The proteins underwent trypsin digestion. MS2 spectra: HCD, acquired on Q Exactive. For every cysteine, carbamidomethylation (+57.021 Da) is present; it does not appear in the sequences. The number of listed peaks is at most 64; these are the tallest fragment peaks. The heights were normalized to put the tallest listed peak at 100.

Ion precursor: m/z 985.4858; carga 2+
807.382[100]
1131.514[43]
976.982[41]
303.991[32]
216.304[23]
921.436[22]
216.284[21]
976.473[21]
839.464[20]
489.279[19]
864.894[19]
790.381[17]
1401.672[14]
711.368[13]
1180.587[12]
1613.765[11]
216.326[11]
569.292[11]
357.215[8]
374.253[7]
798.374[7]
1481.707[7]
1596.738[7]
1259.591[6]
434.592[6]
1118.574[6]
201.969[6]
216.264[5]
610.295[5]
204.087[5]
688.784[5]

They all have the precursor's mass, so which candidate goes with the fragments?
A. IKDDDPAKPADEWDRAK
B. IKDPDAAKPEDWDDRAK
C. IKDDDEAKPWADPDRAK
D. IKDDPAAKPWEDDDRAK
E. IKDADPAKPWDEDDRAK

Selected: B, IKDPDAAKPEDWDDRAK. Compare the matched b and y ions: 8 for A, 16 for B, 8 for C, 14 for D and 12 for E.

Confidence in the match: very strong, 99%
Assigned peaks: 357.22: b3, 374.25: y3, 489.28: y4, 569.29: b5, 711.37: b7, 790.38: y6, 798.37: y14-H2O(2+), 807.38: y14(2+), 839.46: b8, 864.89: y15(2+), 976.47: prec-H2O(2+), 976.98: prec-NH3(2+), 1131.51: y9, 1180.59: b11, 1259.59: y10, 1401.67: y12, 1481.71: b13, 1596.74: b14, 1613.77: y14